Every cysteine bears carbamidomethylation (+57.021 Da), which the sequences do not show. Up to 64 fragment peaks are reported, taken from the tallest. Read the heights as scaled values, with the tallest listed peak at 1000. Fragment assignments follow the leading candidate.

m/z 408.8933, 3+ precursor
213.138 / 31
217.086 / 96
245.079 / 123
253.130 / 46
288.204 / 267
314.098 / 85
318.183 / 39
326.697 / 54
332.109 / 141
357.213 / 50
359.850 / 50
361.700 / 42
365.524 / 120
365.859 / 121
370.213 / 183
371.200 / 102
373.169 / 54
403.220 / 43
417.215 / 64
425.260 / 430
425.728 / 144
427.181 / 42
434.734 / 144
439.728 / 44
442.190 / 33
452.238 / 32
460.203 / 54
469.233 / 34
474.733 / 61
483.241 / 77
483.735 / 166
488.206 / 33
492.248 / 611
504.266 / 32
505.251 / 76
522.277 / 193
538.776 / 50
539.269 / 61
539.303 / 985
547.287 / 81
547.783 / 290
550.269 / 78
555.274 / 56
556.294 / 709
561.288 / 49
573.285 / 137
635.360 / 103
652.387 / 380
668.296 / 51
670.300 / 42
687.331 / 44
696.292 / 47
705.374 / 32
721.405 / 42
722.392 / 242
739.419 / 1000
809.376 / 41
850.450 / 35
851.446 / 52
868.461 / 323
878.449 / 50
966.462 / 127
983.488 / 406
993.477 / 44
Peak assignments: y(2) 288.204; y(3) 425.260; y(4) 539.303; y(5) 652.387; y(5)++ 326.697; y(6) 739.419; y(6)++ 370.213; y(7) 868.461; y(7)++ 434.734; y(8) 983.488; y(8)++ 492.248; y(9)++ 556.294; y(9)+++ 371.200; b(3) 357.213; b(5) 573.285; y(4)-NH3 522.277; y(5)-NH3 635.360; y(5)-NH3++ 318.183; y(6)-H2O 721.405; y(6)-NH3 722.392; y(6)-NH3++ 361.700; y(7)-H2O 850.450; y(7)-H2O++ 425.728; y(8)-NH3 966.462; y(8)-H2O++ 483.241; y(8)-NH3++ 483.735; y(9)-H2O++ 547.287; y(9)-NH3++ 547.783; b(5)-H2O 555.274; parent-NH3+++ 403.220; DES-H2O internal 314.098; DES internal 332.109; KDE internal 373.169; KDES internal 460.203
Best candidate: LKDESLNHLR, probability 99%
Modifications: none
Chemical formula: C52H89N17O17
Precursor mass error: -3.4 ppm
Share of listed intensity explained: 82%
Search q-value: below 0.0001
Measured neutral mass: 1223.658 Da
Stretches of unproven order: L9-R10

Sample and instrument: Sample origin: Flavobacterium sp. F52. The sample: strain: DSM2064 (UW101); material: whole cells; medium: minimal A medium with xyloglucan. Digestion of the proteins employed trypsin. Instrument | Orbitrap Fusion.